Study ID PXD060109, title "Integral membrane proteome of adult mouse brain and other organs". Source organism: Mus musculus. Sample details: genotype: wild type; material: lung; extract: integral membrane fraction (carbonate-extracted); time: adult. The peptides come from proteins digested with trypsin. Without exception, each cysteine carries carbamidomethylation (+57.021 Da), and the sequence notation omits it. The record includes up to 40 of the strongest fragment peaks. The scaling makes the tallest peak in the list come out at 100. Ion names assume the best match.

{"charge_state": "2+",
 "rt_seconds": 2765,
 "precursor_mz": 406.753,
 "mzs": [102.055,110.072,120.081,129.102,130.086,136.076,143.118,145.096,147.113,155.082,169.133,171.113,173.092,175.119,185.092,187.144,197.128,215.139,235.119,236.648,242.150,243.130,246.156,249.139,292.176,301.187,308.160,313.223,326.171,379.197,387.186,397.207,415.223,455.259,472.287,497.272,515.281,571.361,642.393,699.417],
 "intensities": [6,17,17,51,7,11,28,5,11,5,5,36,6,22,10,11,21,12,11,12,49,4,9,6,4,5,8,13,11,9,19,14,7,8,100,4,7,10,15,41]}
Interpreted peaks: 175.119 is y1, 472.287 is y4, 236.648 is y4++, 571.361 is y5, 642.393 is y6, 699.417 is y7, 171.113 is b2, 242.150 is b3, 455.259 is y4-NH3, 143.118 is a2, 169.133 is int. VP-CO, 197.128 is int. VP
Proposed sequence: LGAVPVTR
Probability: 99%
Next best: none
Molecular formula: C36H65N11O10
Theoretical neutral mass: 811.4916 Da
Backbone bonds with an ion: 5 of 7
Organism: Mus musculus
Order not shown by the fragments: P5-T7